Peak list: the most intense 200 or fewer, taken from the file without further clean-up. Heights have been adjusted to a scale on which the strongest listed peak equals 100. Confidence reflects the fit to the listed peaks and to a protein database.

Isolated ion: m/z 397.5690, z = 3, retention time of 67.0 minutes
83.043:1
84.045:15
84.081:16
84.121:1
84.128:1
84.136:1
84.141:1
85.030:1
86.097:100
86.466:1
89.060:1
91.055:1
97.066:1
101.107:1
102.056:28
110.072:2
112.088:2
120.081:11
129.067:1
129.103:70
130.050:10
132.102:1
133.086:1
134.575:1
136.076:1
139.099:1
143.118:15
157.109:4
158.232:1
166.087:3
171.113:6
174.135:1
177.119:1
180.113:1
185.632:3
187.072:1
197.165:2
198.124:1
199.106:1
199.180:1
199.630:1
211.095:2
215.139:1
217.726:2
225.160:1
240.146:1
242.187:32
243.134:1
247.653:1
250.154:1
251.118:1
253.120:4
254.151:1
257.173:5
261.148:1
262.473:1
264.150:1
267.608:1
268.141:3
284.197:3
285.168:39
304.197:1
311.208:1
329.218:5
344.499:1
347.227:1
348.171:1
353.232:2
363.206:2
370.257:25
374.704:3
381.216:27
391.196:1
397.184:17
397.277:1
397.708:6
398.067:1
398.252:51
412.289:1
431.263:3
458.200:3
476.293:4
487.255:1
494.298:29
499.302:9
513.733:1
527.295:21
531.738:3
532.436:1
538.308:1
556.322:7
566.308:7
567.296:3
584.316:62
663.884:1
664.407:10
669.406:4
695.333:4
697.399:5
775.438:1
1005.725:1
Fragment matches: 166.09 -> y1 +F, 253.12 -> y2 +S, 381.22 -> y3 +K, 494.30 -> y4 +L, 247.65 -> y4 2+, 304.20 -> y5 2+ +I, 664.41 -> y6 +G, 285.17 -> b2 +RQ, 199.63 -> b3 2+ +L, 527.30 -> b4 +E, 264.15 -> b4 2+, 584.32 -> b5 +G, 697.40 -> b6 +I, 363.21 -> y3-H2O, 476.29 -> y4-H2O, 775.44 -> y7-H2O, 268.14 -> b2-NH3, 134.58 -> b2-NH3 2+, 566.31 -> b5-H2O, 567.30 -> b5-NH3, 257.17 -> a2, 370.26 -> a3, 499.30 -> a4, 556.32 -> a5, 669.41 -> a6, 143.12 -> internal GI-CO, 171.11 -> internal GI, 187.07 -> internal EG, 215.14 -> internal LE-CO, 242.19 -> internal LK, 243.13 -> internal LE, 284.20 -> internal GIL, 311.21 -> internal LKS-H2O, 329.22 -> internal LKS, 84.05 -> immonium E-H2O, 84.08 -> immonium K-NH3, 86.10 -> immonium L/I, 101.11 -> immonium K, 102.06 -> immonium E, 112.09 -> immonium R-NH3, 120.08 -> immonium F
Candidate: RQLEGILKSF (99%)
Monoisotopic mass: 1189.6819 Da
Precursor error: +2.7 ppm
Organism: Homo sapiens
Stretches of unproven order: R1-Q2

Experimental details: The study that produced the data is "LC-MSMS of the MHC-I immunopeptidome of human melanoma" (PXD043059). The sample under study is from Homo sapiens. Sample details: extract: MHC class I immunoprecipitated peptides. Note that the peptides were measured with no protease digestion. Mass spectrometer used: orbitrap.